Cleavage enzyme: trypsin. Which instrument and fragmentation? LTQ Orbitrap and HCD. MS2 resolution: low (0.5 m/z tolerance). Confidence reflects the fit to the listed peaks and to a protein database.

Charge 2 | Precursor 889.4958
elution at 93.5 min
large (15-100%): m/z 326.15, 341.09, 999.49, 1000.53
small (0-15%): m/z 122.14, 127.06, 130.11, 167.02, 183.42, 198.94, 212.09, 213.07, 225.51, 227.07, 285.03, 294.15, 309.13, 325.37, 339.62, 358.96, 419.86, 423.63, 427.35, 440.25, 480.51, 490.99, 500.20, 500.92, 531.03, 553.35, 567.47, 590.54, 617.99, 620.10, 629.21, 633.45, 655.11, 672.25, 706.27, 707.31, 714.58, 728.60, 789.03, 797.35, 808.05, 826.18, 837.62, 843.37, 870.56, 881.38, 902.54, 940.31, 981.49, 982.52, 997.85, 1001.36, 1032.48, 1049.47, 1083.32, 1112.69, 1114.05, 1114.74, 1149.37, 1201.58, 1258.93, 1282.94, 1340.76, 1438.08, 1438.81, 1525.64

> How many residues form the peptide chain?
Residue count: 16.

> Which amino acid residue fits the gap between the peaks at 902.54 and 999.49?
The separation is 96.95, consistent with proline (P) at residue mass 97.05.

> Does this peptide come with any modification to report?
No, none to report.

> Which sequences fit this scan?
1. ILNPDLIPPVPESAFR (firm, 99%)

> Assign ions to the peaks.
480.51 → y4+
706.27 → y6+
902.54 → y8+
999.49 → y9+
1112.69 → y10+
1340.76 → y12+
227.07 → b2+
341.09 → b3+
553.35 → b5+
981.49 → y9-H2O+
982.52 → y9-NH3+
1438.81 → b14-H2O+
1000.53 → y9+ isotope

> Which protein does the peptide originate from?
Thrombospondin-1 (thbs1b, F1QL35), residues 60 to 75.

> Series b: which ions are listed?
b2, b3 and b5.